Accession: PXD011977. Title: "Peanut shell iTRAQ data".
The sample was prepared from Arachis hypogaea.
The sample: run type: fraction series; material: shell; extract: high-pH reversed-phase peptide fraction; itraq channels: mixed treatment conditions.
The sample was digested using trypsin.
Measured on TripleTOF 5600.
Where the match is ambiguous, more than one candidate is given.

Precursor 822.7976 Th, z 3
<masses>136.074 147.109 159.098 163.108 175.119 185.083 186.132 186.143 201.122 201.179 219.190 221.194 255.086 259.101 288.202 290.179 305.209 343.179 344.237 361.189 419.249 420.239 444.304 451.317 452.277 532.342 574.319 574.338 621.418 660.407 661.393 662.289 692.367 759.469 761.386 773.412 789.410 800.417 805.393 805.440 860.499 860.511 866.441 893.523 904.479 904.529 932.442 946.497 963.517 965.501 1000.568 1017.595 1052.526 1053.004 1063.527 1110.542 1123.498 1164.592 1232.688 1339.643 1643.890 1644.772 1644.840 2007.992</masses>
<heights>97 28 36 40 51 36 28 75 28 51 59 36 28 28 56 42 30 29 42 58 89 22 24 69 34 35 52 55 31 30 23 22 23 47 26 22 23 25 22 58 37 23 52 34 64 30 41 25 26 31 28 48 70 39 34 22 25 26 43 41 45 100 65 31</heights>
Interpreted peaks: 420.24 is b1; 451.32 is y1; 621.42 is y3; 805.44 is b5; 893.52 is y6; 1000.57 is b7-NH3; 1017.60 is b7; 1232.69 is b9
Rank 1: [+304.2054]-DNTGLVISQIDLGSQGLK[+304.2054] - 0.90
Mods: an iTRAQ 8-plex tag on the N-terminus and an iTRAQ 8-plex tag on K18
Theoretical neutral mass: 2465.3951 Da
Mass error: -9.8 ppm
Explained intensity: 13%
Backbone bonds with an ion: 7 of 17
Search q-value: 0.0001
Stretches of unproven order: N2-L5, V6-I7, S8-Q9, I10-L12, G13-Q15, G16-L17